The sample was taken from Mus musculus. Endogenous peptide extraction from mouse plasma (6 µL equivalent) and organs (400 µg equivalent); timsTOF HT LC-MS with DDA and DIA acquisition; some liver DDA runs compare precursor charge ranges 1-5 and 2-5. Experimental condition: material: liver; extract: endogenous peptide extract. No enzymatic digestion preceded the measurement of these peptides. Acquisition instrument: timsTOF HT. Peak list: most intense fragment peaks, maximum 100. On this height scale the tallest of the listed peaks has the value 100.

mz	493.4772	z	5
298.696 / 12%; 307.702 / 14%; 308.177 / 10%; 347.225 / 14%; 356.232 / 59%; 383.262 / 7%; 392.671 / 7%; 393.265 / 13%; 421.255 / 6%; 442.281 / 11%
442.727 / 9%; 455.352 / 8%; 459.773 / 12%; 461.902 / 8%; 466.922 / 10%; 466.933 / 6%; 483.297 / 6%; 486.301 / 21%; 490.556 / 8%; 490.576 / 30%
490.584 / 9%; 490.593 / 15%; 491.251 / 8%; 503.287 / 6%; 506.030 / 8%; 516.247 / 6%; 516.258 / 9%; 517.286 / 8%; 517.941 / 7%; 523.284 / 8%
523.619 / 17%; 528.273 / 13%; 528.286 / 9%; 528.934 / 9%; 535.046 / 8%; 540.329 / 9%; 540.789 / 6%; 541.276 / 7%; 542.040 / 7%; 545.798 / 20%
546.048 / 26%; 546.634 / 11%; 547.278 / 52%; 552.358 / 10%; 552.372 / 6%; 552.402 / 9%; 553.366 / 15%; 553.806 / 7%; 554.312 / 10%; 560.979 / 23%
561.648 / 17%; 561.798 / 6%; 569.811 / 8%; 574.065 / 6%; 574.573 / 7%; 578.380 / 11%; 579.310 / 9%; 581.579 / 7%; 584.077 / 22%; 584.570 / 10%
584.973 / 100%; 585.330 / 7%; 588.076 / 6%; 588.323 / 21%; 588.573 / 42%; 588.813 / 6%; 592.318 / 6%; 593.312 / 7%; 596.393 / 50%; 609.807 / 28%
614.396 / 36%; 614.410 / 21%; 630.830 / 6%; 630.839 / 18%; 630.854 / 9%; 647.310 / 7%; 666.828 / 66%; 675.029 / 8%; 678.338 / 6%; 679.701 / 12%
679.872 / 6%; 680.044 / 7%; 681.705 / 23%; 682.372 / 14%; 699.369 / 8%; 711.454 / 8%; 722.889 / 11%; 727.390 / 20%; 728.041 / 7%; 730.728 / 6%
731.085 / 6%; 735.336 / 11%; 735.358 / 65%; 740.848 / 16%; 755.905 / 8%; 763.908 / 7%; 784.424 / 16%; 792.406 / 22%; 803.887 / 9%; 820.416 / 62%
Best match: LGLHNVRQTSMFPRDPKRLTP - confident
Modified residues: none | Calculated monoisotopic mass: 2462.3329 Da | Mass error: +6.8 ppm | Intensity explained: 29% | Cleavages seen: 10 of 20 | Protein: Aspartate--tRNA ligase, cytoplasmic (Dars1, Q922B2) | Neutral mass: 2462.350 Da
Fragment assignments:
298.696,y5-H2O²⁺
307.702,y5²⁺
347.225,y6-H2O²⁺
356.232,y6²⁺
393.265,a4
421.255,b4
459.773,b8²⁺
486.301,y4
516.258,internal FPRD
517.286,b5-H2O
540.329,y9²⁺
546.634,b14³⁺
553.806,b10²⁺
584.973,b15³⁺
596.393,y5-H2O
614.396,y5
681.705,y17³⁺
711.454,y6
722.889,y12²⁺
727.390,y18³⁺